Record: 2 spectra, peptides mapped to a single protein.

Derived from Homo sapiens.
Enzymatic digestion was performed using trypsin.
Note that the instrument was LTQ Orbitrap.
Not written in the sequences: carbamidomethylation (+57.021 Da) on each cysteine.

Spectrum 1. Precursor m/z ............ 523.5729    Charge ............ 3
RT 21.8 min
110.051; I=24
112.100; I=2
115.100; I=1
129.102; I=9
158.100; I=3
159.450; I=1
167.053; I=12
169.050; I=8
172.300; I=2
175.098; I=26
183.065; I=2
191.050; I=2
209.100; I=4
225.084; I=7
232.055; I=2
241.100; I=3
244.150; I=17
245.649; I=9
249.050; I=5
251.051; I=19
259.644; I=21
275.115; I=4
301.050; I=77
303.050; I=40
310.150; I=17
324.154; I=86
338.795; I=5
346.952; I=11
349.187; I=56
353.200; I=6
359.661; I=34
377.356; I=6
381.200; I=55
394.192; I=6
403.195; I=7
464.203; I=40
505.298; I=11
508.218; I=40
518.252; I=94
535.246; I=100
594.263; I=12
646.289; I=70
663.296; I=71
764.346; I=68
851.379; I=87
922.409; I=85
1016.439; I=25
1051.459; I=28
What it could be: {"SRHHEASTQADSSR": "99%"}
Peak annotations:
* 535.246 = y5
* 518.252 = b4
* 851.379 = y8
* 324.154 = b5++
* 922.409 = y9
* 663.296 = y6
* 646.289 = y6-NH3
* 764.346 = y7
* 349.187 = y3
* 381.200 = b3
* 464.203 = y4
* 1051.459 = y10
* 175.098 = y3++
* 403.195 = b7++
* 353.200 = a3

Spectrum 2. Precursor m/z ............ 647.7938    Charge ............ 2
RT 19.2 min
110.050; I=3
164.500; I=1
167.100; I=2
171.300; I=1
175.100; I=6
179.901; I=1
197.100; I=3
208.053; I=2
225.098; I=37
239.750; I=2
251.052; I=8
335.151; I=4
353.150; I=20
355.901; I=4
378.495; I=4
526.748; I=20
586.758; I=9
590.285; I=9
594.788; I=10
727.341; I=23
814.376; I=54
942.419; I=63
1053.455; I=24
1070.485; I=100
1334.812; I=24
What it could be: {"SHQQSHQESAR": "99%"}
Peak annotations:
* 1070.485 = y9
* 942.419 = y8
* 814.376 = y7
* 225.098 = b2
* 1053.455 = y9-NH3
* 727.341 = y6
* 526.748 = y9-H2O++
* 353.150 = b3
* 590.285 = y5
* 197.100 = a2

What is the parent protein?
Filaggrin (FLG, P20930).